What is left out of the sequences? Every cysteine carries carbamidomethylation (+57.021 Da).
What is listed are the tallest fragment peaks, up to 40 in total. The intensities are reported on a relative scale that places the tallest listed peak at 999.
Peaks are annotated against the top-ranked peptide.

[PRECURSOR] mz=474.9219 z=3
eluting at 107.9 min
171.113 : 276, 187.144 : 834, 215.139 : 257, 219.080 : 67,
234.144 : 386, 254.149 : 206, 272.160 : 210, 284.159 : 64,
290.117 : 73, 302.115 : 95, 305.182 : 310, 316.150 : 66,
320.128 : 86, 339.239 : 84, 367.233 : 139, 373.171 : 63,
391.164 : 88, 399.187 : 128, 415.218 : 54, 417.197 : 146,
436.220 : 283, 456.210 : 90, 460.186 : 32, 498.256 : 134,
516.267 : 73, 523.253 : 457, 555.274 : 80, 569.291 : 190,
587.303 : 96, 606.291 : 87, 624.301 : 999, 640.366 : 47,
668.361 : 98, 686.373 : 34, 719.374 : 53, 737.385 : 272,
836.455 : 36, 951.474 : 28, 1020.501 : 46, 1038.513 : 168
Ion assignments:
234.14 → y2
305.18 → y3
436.22 → y4
523.25 → y5
624.30 → y6
737.39 → y7
836.46 → y8
951.47 → y9
1038.51 → y10
171.11 → b2
272.16 → b3
587.30 → b6
686.37 → b7
606.29 → y6-H2O
719.37 → y7-H2O
1020.50 → y10-H2O
254.15 → b3-H2O
367.23 → b4-H2O
569.29 → b6-H2O
668.36 → b7-H2O
187.14 → TI-CO internal
215.14 → TI internal
219.08 → SM internal
290.12 → SMA internal
302.12 → TSM-H2O internal
316.15 → ISD internal
320.13 → TSM internal
391.16 → TSMA internal
415.22 → ISDV internal
417.20 → TISD internal
Top hit: AVTISDVITSMASK (prob. 0.99)
Molecular formula: C60H107N15O22S
Theoretical neutral mass: 1421.7436 Da
Precursor mass error: +0.2 ppm
Cleavages seen: 11 of 13
Precursor neutral mass: 1421.744 Da
Order not shown by the fragments: A1-V2, S13-K14

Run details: The sample comes from Salmo salar. Conditions of this sample: material: blood plasma. Peptides were generated by digestion with trypsin. MS/MS acquired on Q Exactive.